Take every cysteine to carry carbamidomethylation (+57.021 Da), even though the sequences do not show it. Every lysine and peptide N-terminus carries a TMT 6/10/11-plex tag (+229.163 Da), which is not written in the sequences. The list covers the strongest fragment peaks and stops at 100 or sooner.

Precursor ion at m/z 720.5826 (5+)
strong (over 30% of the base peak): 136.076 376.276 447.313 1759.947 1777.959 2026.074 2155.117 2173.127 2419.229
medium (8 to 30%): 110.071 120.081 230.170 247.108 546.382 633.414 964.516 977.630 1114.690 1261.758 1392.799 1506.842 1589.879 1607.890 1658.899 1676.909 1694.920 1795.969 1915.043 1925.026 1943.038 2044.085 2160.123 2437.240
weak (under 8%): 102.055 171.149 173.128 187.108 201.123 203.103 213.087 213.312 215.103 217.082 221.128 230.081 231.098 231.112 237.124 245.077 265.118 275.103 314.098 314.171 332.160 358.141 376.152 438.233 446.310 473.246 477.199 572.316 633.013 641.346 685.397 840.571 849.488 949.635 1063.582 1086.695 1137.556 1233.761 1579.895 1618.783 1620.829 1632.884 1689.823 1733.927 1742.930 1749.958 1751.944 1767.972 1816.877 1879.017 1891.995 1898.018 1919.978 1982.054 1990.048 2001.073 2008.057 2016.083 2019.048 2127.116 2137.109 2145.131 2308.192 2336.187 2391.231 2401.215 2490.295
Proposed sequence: GKPVHHFMNTSTFTEYTVVDESSVAK
Probability: 99%
PTMs: only the fixed ones; Elemental formula: C153[13C]12H255N36[15N]3O48S; Calculated mass: 3597.8746 Da; Precursor error: +0.6 ppm; Share of listed intensity explained: 81%; Backbone bonds with an ion: 21 of 25; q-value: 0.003; Protein: All-trans-retinol dehydrogenase [NAD(+)] ADH7 (ADH7, P40394); Position in protein: 146-171; Species: Homo sapiens; Order not shown by the fragments: G1-V4, E21-S22
Fragment assignments: 102.055 = immonium E; 110.071 = immonium H; 120.081 = immonium F; 136.076 = immonium Y; 173.128 = int TV-CO; 187.108 = int SV; 201.123 = int TV; 203.103 = int TE-CO; 213.087 = int TE-H2O; 215.103 = int VD; 217.082 = int ES; 230.170 = intact tag; 231.098 = int TE; 237.124 = int YT-CO; 245.077 = int DE; 247.108 = int YT-H2O; 265.118 = int YT; 314.171 = int VVD; 376.276 = y1; 447.313 = y2; 546.382 = y3; 633.414 = y4; 840.571 = b4; 849.488 = y6; 949.635 = a5; 964.516 = y7; 977.630 = b5; 1063.582 = y8; 1086.695 = a6; 1114.690 = b6; 1233.761 = a7; 1261.758 = b7; 1392.799 = b8; 1506.842 = b9; 1579.895 = a10; 1589.879 = b10-H2O; 1607.890 = b10; 1676.909 = b11-H2O; 1694.920 = b11; 1767.972 = a12; 1777.959 = b12-H2O; 1795.969 = b12; 1915.043 = a13; 1925.026 = b13-H2O; 1943.038 = b13; 2016.083 = a14; 2026.074 = b14-H2O; 2044.085 = b14; 2145.131 = a15; 2155.117 = b15-H2O; 2173.127 = b15; 2308.192 = a16; 2336.187 = b16; 2419.229 = b17-H2O; 2437.240 = b17

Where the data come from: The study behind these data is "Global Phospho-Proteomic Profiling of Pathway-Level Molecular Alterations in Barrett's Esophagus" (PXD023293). The sample was sourced from Homo sapiens. Sample conditions: material: esophageal biopsy; multiplexed: Barrett's esophagus, paired adjacent normal and non-Barrett's control biopsies. The sample was digested using trypsin. MS instrument: Q Exactive HF-X. Peaks come from MaxQuant's processed lists, in which most multiply charged fragments are given as 1+.